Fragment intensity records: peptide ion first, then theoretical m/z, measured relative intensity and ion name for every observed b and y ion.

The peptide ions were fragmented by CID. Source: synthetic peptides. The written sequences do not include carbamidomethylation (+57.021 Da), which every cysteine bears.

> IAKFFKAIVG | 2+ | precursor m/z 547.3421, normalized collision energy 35
m/z 175.1077: 6 <y2>
m/z 185.1284: 7 <b2>
m/z 244.1656: 5 <y5^2>
m/z 288.1918: 1 <y3>
m/z 313.2234: 9 <b3>
m/z 359.2289: 2 <y4>
m/z 368.2312: 3 <b6^2>
m/z 391.2340: 1 <y7^2>
m/z 403.7498: 5 <b7^2>
m/z 455.2815: 100 <y8^2>
m/z 460.2918: 50 <b4>
m/z 487.3239: 12 <y5>
m/z 490.8000: 37 <y9^2>
m/z 509.8260: 72 <b9^2>
m/z 607.3602: 26 <b5>
m/z 634.3923: 44 <y6>
m/z 735.4552: 23 <b6>
m/z 781.4607: 47 <y7>
m/z 806.4923: 9 <b7>
m/z 909.5557: 10 <y8>
m/z 919.5764: 28 <b8>
m/z 980.5928: 3 <y9>

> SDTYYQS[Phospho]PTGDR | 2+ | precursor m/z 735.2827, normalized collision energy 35
m/z 290.1459: 5 <y2>
m/z 304.1139: 12 <b3>
m/z 347.1674: 15 <y3>
m/z 356.6367: 1 <y6^2>
m/z 420.6660: 17 <y7^2>
m/z 448.2150: 9 <y4>
m/z 467.1772: 17 <b4>
m/z 502.1977: 6 <y8^2>
m/z 545.2678: 65 <y5>
m/z 583.7293: 29 <y9^2>
m/z 630.2406: 36 <b5>
m/z 634.2532: 47 <y10^2>
m/z 691.7667: 32 <y11^2>
m/z 712.2662: 100 <y6>
m/z 758.2991: 30 <b6>
m/z 840.3248: 17 <y7>
m/z 925.2975: 2 <b7>
m/z 1003.3881: 77 <y8>
m/z 1123.3979: 3 <b9>
m/z 1166.4514: 18 <y9>
m/z 1267.4990: 2 <y10>
m/z 1295.4464: 5 <b11>

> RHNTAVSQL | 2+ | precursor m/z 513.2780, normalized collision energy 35
m/z 260.1605: 7 <y2>
m/z 290.6512: 5 <b5^2>
m/z 294.1673: 11 <b2>
m/z 340.1854: 21 <b6^2>
m/z 347.1925: 32 <y3>
m/z 383.7014: 10 <b7^2>
m/z 408.2102: 6 <b3>
m/z 435.2274: 2 <y8^2>
m/z 446.2609: 10 <y4>
m/z 447.7307: 100 <b8^2>
m/z 580.2950: 23 <b5>
m/z 618.3457: 3 <y6>
m/z 679.3634: 95 <b6>
m/z 732.3887: 5 <y7>
m/z 766.3954: 20 <b7>
m/z 894.4540: 3 <b8>

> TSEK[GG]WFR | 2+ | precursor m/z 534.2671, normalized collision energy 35
m/z 175.1190: 13 <y1>
m/z 189.0870: 7 <b2>
m/z 318.1296: 3 <b3>
m/z 322.1874: 46 <y2>
m/z 375.7059: 4 <y4^2>
m/z 440.2272: 33 <y5^2>
m/z 483.7432: 34 <y6^2>
m/z 508.2667: 100 <y3>
m/z 560.2675: 20 <b4>
m/z 746.3468: 22 <b5>
m/z 750.4045: 43 <y4>
m/z 879.4471: 33 <y5>
m/z 893.4152: 21 <b6>
m/z 966.4792: 3 <y6>

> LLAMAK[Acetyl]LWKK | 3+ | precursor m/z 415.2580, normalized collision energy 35
m/z 227.1754: 9 <b2>
m/z 473.7808: 3 <y7^2>
m/z 509.2993: 100 <y8^2>
m/z 565.8414: 18 <y9^2>

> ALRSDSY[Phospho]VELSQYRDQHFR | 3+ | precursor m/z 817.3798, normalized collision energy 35
m/z 272.1479: 1 <b5^2>
m/z 315.6639: 2 <b6^2>
m/z 322.1874: 7 <y2>
m/z 341.2296: 12 <b3>
m/z 428.2616: 4 <b4>
m/z 429.7201: 4 <y6^2>
m/z 437.1787: 1 <b7^2>
m/z 459.2463: 8 <y3>
m/z 486.7130: 3 <b8^2>
m/z 511.2518: 6 <y7^2>
m/z 543.2885: 35 <b5>
m/z 551.2343: 3 <b9^2>
m/z 575.2811: 9 <y8^2>
m/z 587.3049: 68 <y4>
m/z 607.7763: 4 <b10^2>
m/z 618.7971: 27 <y9^2>
m/z 630.3206: 5 <b6>
m/z 651.2923: 5 <b11^2>
m/z 675.3391: 53 <y10^2>
m/z 702.3318: 10 <y5>
m/z 715.3216: 5 <b12^2>
m/z 739.8604: 13 <y11^2>
m/z 789.3946: 12 <y12^2>
m/z 796.8533: 34 <b13^2>
m/z 858.4329: 4 <y6>
m/z 873.3502: 5 <b7>
m/z 874.9038: 4 <b14^2>
m/z 910.9094: 2 <y13^2>
m/z 932.4173: 100 <b15^2>
m/z 954.4254: 57 <y14^2>
m/z 972.4186: 9 <b8>
m/z 996.4466: 11 <b16^2>
m/z 1011.9389: 14 <y15^2>
m/z 1021.4962: 6 <y7>
m/z 1055.4550: 51 <y16^2>
m/z 1064.9761: 6 <b17^2>
m/z 1101.4612: 26 <b9>
m/z 1133.5055: 2 <y17^2>
m/z 1138.5103: 21 <b18^2>
m/z 1149.5548: 5 <y8>
m/z 1214.5453: 7 <b10>
m/z 1236.5868: 2 <y9>
m/z 1301.5773: 3 <b11>
m/z 1429.6359: 1 <b12>
m/z 1592.6992: 1 <b13>

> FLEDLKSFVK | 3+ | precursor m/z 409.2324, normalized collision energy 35
m/z 147.1128: 1 <y1>
m/z 261.1598: 13 <b2>
m/z 361.2340: 100 <y6^2>
m/z 390.2024: 2 <b3>
m/z 418.7475: 2 <y7^2>
m/z 480.2816: 5 <y4>
m/z 483.2687: 49 <y8^2>
m/z 505.2293: 23 <b4>
m/z 539.8108: 37 <y9^2>
m/z 618.3134: 2 <b5>

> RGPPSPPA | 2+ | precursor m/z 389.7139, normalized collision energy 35
m/z 187.1077: 23 <y2>
m/z 204.6213: 1 <b4^2>
m/z 214.1299: 3 <b2>
m/z 248.1373: 2 <b5^2>
m/z 284.1605: 90 <y3>
m/z 296.6637: 50 <b6^2>
m/z 311.1826: 37 <b3>
m/z 345.1901: 100 <b7^2>
m/z 371.1925: 30 <y4>
m/z 408.2354: 22 <b4>
m/z 495.2674: 89 <b5>
m/z 592.3202: 13 <b6>
m/z 622.3195: 2 <y7>

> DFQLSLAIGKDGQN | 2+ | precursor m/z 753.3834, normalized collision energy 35
m/z 261.1194: 1 <y2>
m/z 318.1408: 2 <y3>
m/z 391.1612: 4 <b3>
m/z 433.1678: 6 <y4>
m/z 504.2453: 6 <b4>
m/z 537.3031: 2 <b10^2>
m/z 558.3064: 1 <y11^2>
m/z 561.2627: 23 <y5>
m/z 591.2773: 6 <b5>
m/z 618.2842: 100 <y6>
m/z 622.3357: 16 <y12^2>
m/z 623.3273: 9 <b12^2>
m/z 687.3566: 83 <b13^2>
m/z 695.8699: 14 <y13^2>
m/z 704.3614: 17 <b6>
m/z 731.3682: 34 <y7>
m/z 775.3985: 32 <b7>
m/z 802.4053: 28 <y8>
m/z 888.4825: 60 <b8>
m/z 915.4894: 8 <y9>
m/z 945.5040: 22 <b9>
m/z 1002.5214: 10 <y10>
m/z 1073.5990: 9 <b10>
m/z 1115.6055: 3 <y11>
m/z 1188.6259: 6 <b11>
m/z 1245.6473: 5 <b12>
m/z 1373.7059: 8 <b13>

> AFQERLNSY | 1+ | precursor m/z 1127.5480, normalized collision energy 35
m/z 347.1714: 5 <b3>
m/z 476.2140: 12 <b4>
m/z 496.2402: 2 <y4>
m/z 632.3151: 63 <b5>
m/z 652.3413: 93 <y5>
m/z 745.3992: 14 <b6>
m/z 781.3839: 14 <y6>
m/z 859.4421: 33 <b7>
m/z 909.4424: 12 <y7>
m/z 946.4741: 100 <b8>
m/z 1056.5109: 5 <y8>

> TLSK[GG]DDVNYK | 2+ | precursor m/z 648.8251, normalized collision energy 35
m/z 215.1390: 5 <b2>
m/z 302.1711: 2 <b3>
m/z 310.1761: 5 <y2>
m/z 330.1716: 2 <b5^2>
m/z 424.2191: 9 <y3>
m/z 498.2433: 4 <y7^2>
m/z 523.2875: 10 <y4>
m/z 541.7593: 100 <y8^2>
m/z 544.3090: 4 <b4>
m/z 598.3013: 6 <y9^2>
m/z 638.3144: 6 <y5>
m/z 659.3359: 4 <b5>
m/z 753.3414: 20 <y6>
m/z 774.3628: 5 <b6>
m/z 873.4312: 6 <b7>
m/z 987.4742: 4 <b8>
m/z 995.4792: 7 <y7>
m/z 1082.5112: 27 <y8>
m/z 1150.5375: 5 <b9>

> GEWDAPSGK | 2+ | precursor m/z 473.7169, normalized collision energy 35
m/z 187.0713: 23 <b2>
m/z 291.1663: 2 <y3>
m/z 373.1506: 17 <b3>
m/z 380.6848: 100 <y7^2>
m/z 388.2191: 26 <y4>
m/z 445.2061: 2 <y8^2>
m/z 459.2562: 16 <y5>
m/z 488.1776: 7 <b4>
m/z 559.2147: 19 <b5>
m/z 574.2831: 38 <y6>
m/z 656.2675: 4 <b6>
m/z 743.2995: 2 <b7>
m/z 760.3624: 79 <y7>
m/z 800.3210: 2 <b8>